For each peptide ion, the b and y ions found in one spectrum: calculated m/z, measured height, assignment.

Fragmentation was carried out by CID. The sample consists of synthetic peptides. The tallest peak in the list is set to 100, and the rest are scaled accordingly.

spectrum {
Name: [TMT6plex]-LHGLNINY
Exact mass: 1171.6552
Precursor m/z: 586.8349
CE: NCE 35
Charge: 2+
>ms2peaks
[296.124] 7 "y2"
[343.254] 3 "b1"
[382.734] 12 "b5(2+)"
[409.208] 1 "y3"
[439.276] 20 "b6(2+)"
[480.313] 5 "b2"
[496.298] 100 "b7(2+)"
[523.251] 2 "y4"
[537.335] 2 "b3"
[650.419] 6 "b4"
[764.462] 5 "b5"
[830.416] 1 "y7"
[877.546] 16 "b6"
}

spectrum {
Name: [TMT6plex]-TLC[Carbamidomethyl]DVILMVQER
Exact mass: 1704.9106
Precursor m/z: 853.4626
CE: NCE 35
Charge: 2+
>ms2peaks
[304.162] 1 "y2"
[331.218] 13 "b1"
[432.220] 6 "y3"
[444.302] 12 "b2"
[531.289] 10 "y4"
[604.333] 10 "b3"
[631.815] 1 "y10(2+)"
[662.329] 18 "y5"
[719.360] 100 "b4"
[775.413] 26 "y6"
[818.428] 40 "b5"
[888.497] 21 "y7"
[931.512] 40 "b6"
[987.566] 88 "y8"
[1044.596] 35 "b7"
[1102.593] 19 "y9"
[1175.637] 22 "b8"
[1262.623] 28 "y10"
[1274.705] 19 "b9"
[1375.707] 25 "y11"
[1402.764] 6 "b10"
[1531.806] 18 "b11"
}

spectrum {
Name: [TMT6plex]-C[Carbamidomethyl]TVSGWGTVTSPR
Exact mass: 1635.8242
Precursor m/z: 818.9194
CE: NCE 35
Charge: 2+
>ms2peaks
[272.172] 10 "y2"
[330.687] 2 "y6(2+)"
[359.204] 12 "y3"
[390.201] 41 "b1"
[460.251] 20 "y4"
[480.749] 2 "y9(2+)"
[491.249] 41 "b2"
[524.265] 2 "y10(2+)"
[559.320] 12 "y5"
[573.799] 7 "y11(2+)"
[590.317] 44 "b3"
[660.367] 20 "y6"
[677.349] 39 "b4"
[717.389] 49 "y7"
[734.370] 37 "b5"
[903.468] 22 "y8"
[920.450] 39 "b6"
[960.490] 44 "y9"
[977.471] 27 "b7"
[1047.522] 100 "y10"
[1078.519] 29 "b8"
[1146.590] 46 "y11"
[1177.587] 27 "b9"
[1247.638] 63 "y12"
[1278.635] 29 "b10"
[1365.667] 20 "b11"
[1462.720] 15 "b12"
}

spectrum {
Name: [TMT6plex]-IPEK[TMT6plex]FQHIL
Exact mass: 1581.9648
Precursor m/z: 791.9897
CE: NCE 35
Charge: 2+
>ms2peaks
[343.254] 31 "b1"
[382.245] 3 "y3"
[537.342] 2 "b5(2+)"
[569.350] 6 "b3"
[601.371] 15 "b6(2+)"
[620.866] 21 "y8(2+)"
[657.372] 5 "y5"
[669.900] 59 "b7(2+)"
[726.442] 100 "b8(2+)"
[926.608] 3 "b4"
[1014.630] 6 "y6"
[1073.676] 3 "b5"
[1201.734] 8 "b6"
[1240.725] 59 "y8"
}

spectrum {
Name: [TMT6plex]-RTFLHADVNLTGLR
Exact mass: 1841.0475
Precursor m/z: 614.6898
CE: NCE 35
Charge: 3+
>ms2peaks
[175.119] 3 "y1"
[244.163] 1 "b2(2+)"
[288.203] 3 "y2"
[317.697] 6 "b3(2+)"
[345.224] 6 "y3"
[374.239] 4 "b4(2+)"
[386.271] 27 "b1"
[386.737] 2 "y7(2+)"
[442.769] 57 "b5(2+)"
[444.251] 5 "y8(2+)"
[446.272] 10 "y4"
[478.287] 22 "b6(2+)"
[487.319] 9 "b2"
[535.801] 100 "b7(2+)"
[548.299] 16 "y10(2+)"
[559.356] 11 "y5"
[585.335] 31 "b8(2+)"
[604.841] 2 "y11(2+)"
[634.387] 12 "b3"
[642.357] 39 "b9(2+)"
[673.399] 30 "y6"
[678.375] 3 "y12(2+)"
[698.899] 17 "b10(2+)"
[728.899] 7 "y13(2+)"
[747.471] 14 "b4"
[749.422] 6 "b11(2+)"
[772.468] 58 "y7"
[777.933] 29 "b12(2+)"
[834.475] 27 "b13(2+)"
[884.530] 4 "b5"
[887.495] 30 "y8"
[958.532] 33 "y9"
[1070.594] 3 "b7"
[1095.591] 4 "y10"
[1208.675] 1 "y11"
}

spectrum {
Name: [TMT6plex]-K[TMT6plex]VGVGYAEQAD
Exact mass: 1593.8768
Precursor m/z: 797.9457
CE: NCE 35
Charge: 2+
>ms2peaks
[450.308] 5 "b5(2+)"
[531.839] 15 "b6(2+)"
[533.220] 2 "y5"
[567.358] 17 "b7(2+)"
[587.428] 8 "b1"
[631.879] 49 "b8(2+)"
[686.497] 6 "b2"
[696.284] 100 "y6"
[731.427] 63 "b10(2+)"
[743.518] 3 "b3"
[753.305] 2 "y7"
[842.586] 8 "b4"
[899.608] 3 "b5"
[1008.463] 1 "y10"
[1062.671] 6 "b6"
[1133.708] 5 "b7"
[1262.751] 6 "b8"
}

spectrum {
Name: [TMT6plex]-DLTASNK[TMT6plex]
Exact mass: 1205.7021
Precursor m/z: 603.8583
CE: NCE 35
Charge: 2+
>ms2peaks
[324.698] 6 "y4(2+)"
[345.197] 85 "b1"
[375.221] 6 "y5(2+)"
[376.276] 88 "y1"
[431.763] 4 "y6(2+)"
[458.281] 52 "b2"
[490.319] 25 "y2"
[559.329] 100 "b3"
[577.351] 67 "y3"
[630.366] 28 "b4"
[648.388] 91 "y4"
[717.398] 22 "b5"
[749.435] 84 "y5"
[831.441] 28 "b6"
[862.520] 66 "y6"
}

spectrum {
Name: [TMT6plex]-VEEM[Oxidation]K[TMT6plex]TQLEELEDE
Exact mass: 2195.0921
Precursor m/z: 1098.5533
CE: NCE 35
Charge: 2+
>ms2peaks
[329.239] 2 "b1"
[458.281] 9 "b2"
[505.214] 3 "y4"
[587.324] 14 "b3"
[634.257] 2 "y5"
[660.865] 8 "b7(2+)"
[717.407] 11 "b8(2+)"
[731.877] 3 "y10(2+)"
[734.359] 5 "b4"
[763.299] 3 "y6"
[781.929] 28 "b9(2+)"
[805.395] 3 "y11(2+)"
[846.450] 72 "b10(2+)"
[869.916] 3 "y12(2+)"
[876.383] 3 "y7"
[902.992] 33 "b11(2+)"
[934.438] 3 "y13(2+)"
[967.513] 81 "b12(2+)"
[1004.442] 3 "y8"
[1025.027] 100 "b13(2+)"
[1105.490] 2 "y9"
[1192.665] 6 "b6"
[1320.723] 5 "b7"
[1433.807] 5 "b8"
[1462.747] 5 "y10"
[1562.850] 3 "b9"
[1609.783] 3 "y11"
[1738.825] 2 "y12"
[1804.977] 3 "b11"
[1867.868] 2 "y13"
}

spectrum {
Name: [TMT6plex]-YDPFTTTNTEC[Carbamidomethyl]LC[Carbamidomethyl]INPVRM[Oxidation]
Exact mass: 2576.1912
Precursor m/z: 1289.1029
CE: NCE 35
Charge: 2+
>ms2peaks
[508.260] 100 "b2"
[752.382] 6 "b4"
[954.477] 6 "b6"
[1169.568] 6 "b8"
[1178.548] 6 "y9"
[1206.580] 29 "b18(2+)"
[1270.615] 18 "b9"
[1399.658] 6 "b10"
[1559.689] 6 "b11"
[1623.729] 6 "y13"
[1724.776] 6 "y14"
}

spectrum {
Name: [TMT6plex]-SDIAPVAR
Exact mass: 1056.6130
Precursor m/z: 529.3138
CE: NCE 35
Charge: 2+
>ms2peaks
[175.119] 16 "y1"
[246.156] 2 "y2"
[317.202] 6 "b1"
[432.229] 99 "b2"
[442.277] 13 "y4"
[513.314] 13 "y5"
[545.313] 16 "b3"
[616.350] 67 "b4"
[626.398] 100 "y6"
[713.403] 3 "b5"
[741.425] 11 "y7"
[812.472] 33 "b6"
[883.509] 32 "b7"
}